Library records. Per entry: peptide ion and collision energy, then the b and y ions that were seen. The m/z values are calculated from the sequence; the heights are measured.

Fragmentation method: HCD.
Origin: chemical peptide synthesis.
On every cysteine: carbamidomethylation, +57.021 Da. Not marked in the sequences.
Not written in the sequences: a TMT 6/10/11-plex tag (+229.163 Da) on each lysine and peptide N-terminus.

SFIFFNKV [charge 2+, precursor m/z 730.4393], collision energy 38
[
317.202 (640) b1
464.271 (1000) b2
475.344 (280) y2
577.355 (850) b3
589.387 (410) y3
671.900 (240) b7++
724.423 (580) b4
736.456 (540) y4
871.492 (270) b5
883.524 (600) y5
985.534 (170) b6
996.608 (200) y6
1143.676 (170) y7
]

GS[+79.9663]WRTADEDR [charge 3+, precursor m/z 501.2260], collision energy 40
[
175.119 (1000) y1
287.192 (90) b1
290.146 (500) y2
398.689 (30) b4++
419.188 (470) y3
431.704 (40) y7++
524.744 (190) y8++
534.215 (220) y4
605.253 (240) y5
706.300 (260) y6
]

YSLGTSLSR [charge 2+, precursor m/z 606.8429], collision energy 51
[
175.119 (960) y1
262.151 (190) y2
375.235 (60) y3
393.234 (590) b1
462.267 (210) y4
480.266 (1000) b2
563.315 (50) y5
593.350 (330) b3
620.336 (90) y6
650.371 (580) b4
733.420 (200) y7
751.419 (180) b5
820.452 (120) y8
838.451 (40) b6
]

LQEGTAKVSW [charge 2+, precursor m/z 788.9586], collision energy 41
[
205.097 (100) y1
343.254 (1000) b1
471.313 (510) b2
593.863 (480) b7++
600.355 (510) b3
643.398 (130) b8++
657.377 (350) b4
748.456 (260) y4
758.425 (570) b5
819.493 (180) y5
829.462 (500) b6
920.540 (110) y6
977.562 (210) y7
1106.604 (110) y8
]

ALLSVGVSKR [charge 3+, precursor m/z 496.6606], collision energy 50
[
175.119 (710) y1
301.207 (970) b1
388.253 (20) y5++
414.291 (1000) b2
481.303 (30) y7++
527.375 (580) b3
537.845 (30) y8++
614.407 (480) b4
619.409 (120) y3
713.476 (60) b5
718.477 (50) y4
770.497 (150) b6
775.499 (120) y5
869.566 (20) b7
874.567 (50) y6
961.599 (130) y7
1074.683 (30) y8
]

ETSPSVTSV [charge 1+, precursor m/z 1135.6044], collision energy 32
[
205.118 (20) y2
306.166 (20) y3
359.213 (440) b1
405.234 (10) y4
460.260 (470) b2
547.292 (1000) b3
589.319 (200) y6
644.345 (30) b4
676.351 (30) y7
731.377 (490) b5
777.399 (10) y8
830.446 (530) b6
931.493 (300) b7
1018.525 (120) b8
]

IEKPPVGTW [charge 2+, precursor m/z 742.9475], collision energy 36
[
205.097 (90) y1
306.145 (40) y2
343.254 (210) b1
363.166 (10) y3
463.807 (290) b4++
472.297 (330) b2
512.334 (40) b5++
559.287 (90) y5
561.868 (550) b6++
590.379 (310) b7++
640.903 (210) b8++
656.340 (1000) y6
829.555 (210) b3
926.608 (20) b4
1013.598 (90) y7
1122.729 (20) b6
1142.641 (80) y8
1179.750 (20) b7
]